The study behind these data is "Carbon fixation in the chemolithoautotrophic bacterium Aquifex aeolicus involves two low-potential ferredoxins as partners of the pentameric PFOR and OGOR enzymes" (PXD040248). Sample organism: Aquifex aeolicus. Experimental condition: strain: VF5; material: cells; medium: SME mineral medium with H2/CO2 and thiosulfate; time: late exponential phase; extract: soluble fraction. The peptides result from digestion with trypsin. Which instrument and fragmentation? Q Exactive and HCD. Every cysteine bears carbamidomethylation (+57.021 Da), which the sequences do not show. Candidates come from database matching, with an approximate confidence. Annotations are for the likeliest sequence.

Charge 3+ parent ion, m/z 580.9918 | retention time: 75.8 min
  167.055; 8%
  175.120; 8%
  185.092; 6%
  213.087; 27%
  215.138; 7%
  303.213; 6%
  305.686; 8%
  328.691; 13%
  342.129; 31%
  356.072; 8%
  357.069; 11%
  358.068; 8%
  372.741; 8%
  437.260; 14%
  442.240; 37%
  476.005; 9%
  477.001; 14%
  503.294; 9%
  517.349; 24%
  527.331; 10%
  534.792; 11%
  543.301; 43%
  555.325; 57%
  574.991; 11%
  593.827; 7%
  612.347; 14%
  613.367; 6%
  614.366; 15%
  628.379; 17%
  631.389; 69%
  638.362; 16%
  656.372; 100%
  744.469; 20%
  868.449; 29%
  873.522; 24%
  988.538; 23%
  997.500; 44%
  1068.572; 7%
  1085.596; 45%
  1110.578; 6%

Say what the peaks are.
y(2) 303.213 | y(4) 517.349 | y(5) 631.389 | y(6) 744.469 | y(6)^2 372.741 | y(7) 873.522 | y(7)^2 437.260 | y(8) 988.538 | y(9) 1085.596 | y(9)^2 543.301 | y(10)^2 593.827 | b(4) 442.240 | b(5) 555.325 | b(6) 656.372 | b(6)^2 328.691 | b(8) 868.449 | b(9) 997.500 | b(10) 1110.578 | y(5)-17 614.366 | y(9)-17 1068.572 | y(9)-17^2 534.792 | b(6)-18 638.362 | a(5) 527.331 | a(6) 628.379 | p-18^3 574.991 | internal-PD-28 185.092 | internal-PD 213.087 | internal-LT 215.138 | internal-PDE 342.129

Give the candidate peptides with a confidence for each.
RVGELTPDELNTLRK (confidence 0.99)

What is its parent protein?
Small ribosomal subunit protein uS13 (rpsM, O66486), residues 44 to 58.

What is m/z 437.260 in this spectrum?
That peak, m/z 437.260, is y(7)^2: the last 7 residues (ELNTLRK), charge 2+.

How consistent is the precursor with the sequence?
The calculated m/z is 580.9916, so the error is +0.3 ppm.

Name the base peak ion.
m/z 656.372 is identified as b(6), representing the first 6 residues (RVGELT), charge 1+.